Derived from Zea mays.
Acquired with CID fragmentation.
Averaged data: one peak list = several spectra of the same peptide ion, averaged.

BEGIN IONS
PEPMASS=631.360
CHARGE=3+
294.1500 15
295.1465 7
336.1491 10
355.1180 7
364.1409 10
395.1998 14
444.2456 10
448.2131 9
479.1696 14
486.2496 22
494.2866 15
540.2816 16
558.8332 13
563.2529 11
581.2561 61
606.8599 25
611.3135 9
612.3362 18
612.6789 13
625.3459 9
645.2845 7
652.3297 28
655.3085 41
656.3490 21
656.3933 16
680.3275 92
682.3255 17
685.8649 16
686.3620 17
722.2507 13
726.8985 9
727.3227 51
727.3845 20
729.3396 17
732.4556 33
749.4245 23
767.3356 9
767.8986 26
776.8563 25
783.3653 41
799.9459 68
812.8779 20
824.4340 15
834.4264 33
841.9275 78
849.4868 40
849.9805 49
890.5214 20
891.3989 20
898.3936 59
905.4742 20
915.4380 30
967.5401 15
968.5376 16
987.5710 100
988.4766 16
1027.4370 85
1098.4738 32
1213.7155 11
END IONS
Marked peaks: 294.1500 -> b3, 395.1998 -> b4, 448.2131 -> b5-H2O, 494.2866 -> y9++, 563.2529 -> b6-H2O, 581.2561 -> b6, 606.8599 -> y11++, 612.3362 -> y17+++, 612.6789 -> y17+++ isotope, 625.3459 -> prec-H2O+++, 652.3297 -> a7, 656.3933 -> y12++, 680.3275 -> b7, 685.8649 -> b14++, 686.3620 -> b14++ isotope, 732.4556 -> y6, 749.4245 -> y14++, 799.9459 -> y15++, 849.4868 -> y16++, 849.9805 -> y16++ isotope, 890.5214 -> y8, 905.4742 -> b9, 987.5710 -> y9
First choice: GHVTADVPKPGTPIYIVK, 99%
Modifications: none
Formula: C88H142N22O24
Backbone bonds with an ion: 10 of 17